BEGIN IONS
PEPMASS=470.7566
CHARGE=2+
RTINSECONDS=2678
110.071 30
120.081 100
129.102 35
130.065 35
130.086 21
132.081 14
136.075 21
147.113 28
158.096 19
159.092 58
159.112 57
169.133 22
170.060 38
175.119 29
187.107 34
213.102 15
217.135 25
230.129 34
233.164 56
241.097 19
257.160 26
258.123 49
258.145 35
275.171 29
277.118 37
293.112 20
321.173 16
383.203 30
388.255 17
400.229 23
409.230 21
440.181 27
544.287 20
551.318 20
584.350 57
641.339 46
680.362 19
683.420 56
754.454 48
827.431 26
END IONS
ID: IFEYIQK 0.90
Molecular formula: C46H69N9O12
Protein match: Cullin-associated NEDD8-dissociated protein 1 (Cand1, Q9VKY2)
Location: 1227-1233
Precursor neutral mass: 939.499 Da
Peak labels:
ion	m/z
imm(F)	120.081
y1-H2O	129.102
y1-NH3	130.086
imm(Y)	136.075
y1	147.113
a2	233.164
y2-H2O	257.160
y2-NH3	258.145
y2	275.171
y3	388.255
internal-FEY	440.181
y4	551.318
y5	680.362
y6	827.431

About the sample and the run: Organism of origin: Drosophila melanogaster. Protein digestion was performed with trypsin. Tandem mass spectra were obtained on Q Exactive by means of HCD fragmentation.